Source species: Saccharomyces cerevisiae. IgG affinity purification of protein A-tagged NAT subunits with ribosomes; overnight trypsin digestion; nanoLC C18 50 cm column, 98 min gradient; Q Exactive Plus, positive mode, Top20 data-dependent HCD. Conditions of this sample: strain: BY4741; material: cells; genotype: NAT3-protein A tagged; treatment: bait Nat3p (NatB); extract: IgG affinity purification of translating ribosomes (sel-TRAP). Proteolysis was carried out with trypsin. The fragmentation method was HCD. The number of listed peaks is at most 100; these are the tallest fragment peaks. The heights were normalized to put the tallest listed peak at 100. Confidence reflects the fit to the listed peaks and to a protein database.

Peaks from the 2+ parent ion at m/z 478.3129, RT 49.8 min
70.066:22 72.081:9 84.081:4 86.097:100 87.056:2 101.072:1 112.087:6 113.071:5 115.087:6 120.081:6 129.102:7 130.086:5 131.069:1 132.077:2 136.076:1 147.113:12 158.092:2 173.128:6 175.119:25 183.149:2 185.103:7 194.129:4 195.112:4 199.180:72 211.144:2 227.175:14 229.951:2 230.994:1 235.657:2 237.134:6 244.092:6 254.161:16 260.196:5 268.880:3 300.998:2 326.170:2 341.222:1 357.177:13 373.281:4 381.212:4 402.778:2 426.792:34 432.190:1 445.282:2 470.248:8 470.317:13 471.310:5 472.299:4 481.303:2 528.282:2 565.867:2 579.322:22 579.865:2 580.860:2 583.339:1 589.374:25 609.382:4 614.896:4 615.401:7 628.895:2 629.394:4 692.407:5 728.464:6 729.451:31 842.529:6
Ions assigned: 147.113 y1, 260.196 y2, 373.281 y3, 615.401 y5, 729.451 y6, 842.529 y7, 227.175 b2, 341.222 b3, 583.339 b5, 129.102 y1-H2O, 130.086 y1-NH3, 199.180 a2, 244.092 int NE, 357.177 int INE, 84.081 K-NH3 immonium, 86.097 L/I immonium, 87.056 N immonium
Best match: LINEILLK, secure, 98%
Mods: none | Chemical formula: C45H82N10O12 | Theoretical neutral mass: 954.6114 Da | Precursor mass error: -0.1 ppm | Share of listed intensity explained: 49% | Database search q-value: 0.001 | Observed mass: 954.611 Da